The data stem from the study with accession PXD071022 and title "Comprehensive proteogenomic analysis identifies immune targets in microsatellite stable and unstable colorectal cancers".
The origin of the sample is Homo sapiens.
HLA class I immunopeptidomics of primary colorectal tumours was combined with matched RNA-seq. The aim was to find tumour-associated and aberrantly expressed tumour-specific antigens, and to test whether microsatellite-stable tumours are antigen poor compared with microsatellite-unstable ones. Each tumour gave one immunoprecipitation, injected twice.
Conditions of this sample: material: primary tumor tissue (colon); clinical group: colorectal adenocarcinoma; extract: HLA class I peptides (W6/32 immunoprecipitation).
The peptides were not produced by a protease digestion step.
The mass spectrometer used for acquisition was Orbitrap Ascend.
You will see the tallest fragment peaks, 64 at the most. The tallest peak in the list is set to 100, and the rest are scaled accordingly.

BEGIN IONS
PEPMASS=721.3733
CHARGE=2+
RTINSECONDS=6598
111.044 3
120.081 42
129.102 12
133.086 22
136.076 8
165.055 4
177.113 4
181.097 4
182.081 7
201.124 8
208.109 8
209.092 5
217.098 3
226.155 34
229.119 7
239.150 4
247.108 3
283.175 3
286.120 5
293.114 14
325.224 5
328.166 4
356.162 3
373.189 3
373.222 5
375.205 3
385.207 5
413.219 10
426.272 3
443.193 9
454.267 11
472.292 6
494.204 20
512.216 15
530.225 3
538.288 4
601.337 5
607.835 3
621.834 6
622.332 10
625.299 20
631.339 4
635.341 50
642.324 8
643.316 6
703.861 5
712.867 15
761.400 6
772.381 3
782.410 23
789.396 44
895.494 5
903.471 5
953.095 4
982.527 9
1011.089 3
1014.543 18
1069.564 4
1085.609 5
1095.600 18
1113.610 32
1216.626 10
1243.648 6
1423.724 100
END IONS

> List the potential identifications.
- QPFSSLFPKVEY - 99%

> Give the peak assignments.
[(182.081, "y(1)+ +Y"), (538.288, "y(4)+ +KVE"), (635.341, "y(5)+ +P"), (782.410, "y(6)+ +F"), (895.494, "y(7)+ +L"), (982.527, "y(8)+ +S"), (1069.564, "y(9)+ +S"), (1216.626, "y(10)+ +F"), (373.189, "b(3)+ +QPF"), (293.114, "y(2)-H2O+"), (208.109, "b(2)-H2O+"), (209.092, "b(2)-NH3+"), (356.162, "b(3)-NH3+"), (443.193, "b(4)-NH3+"), (530.225, "b(5)-NH3+"), (642.324, "b(6)-H2O+"), (789.396, "b(7)-H2O+"), (1014.543, "b(9)-H2O+"), (1113.610, "b(10)-H2O+"), (1243.648, "b(11)-NH3+"), (621.834, "b(11)-H2O++"), (201.124, "int(SL)"), (226.155, "int(PK)"), (229.119, "int(VE)"), (325.224, "int(PKV)"), (373.222, "int(FPK)"), (454.267, "int(PKVE)"), (472.292, "int(FPKV)"), (120.081, "imm F"), (136.076, "imm Y")]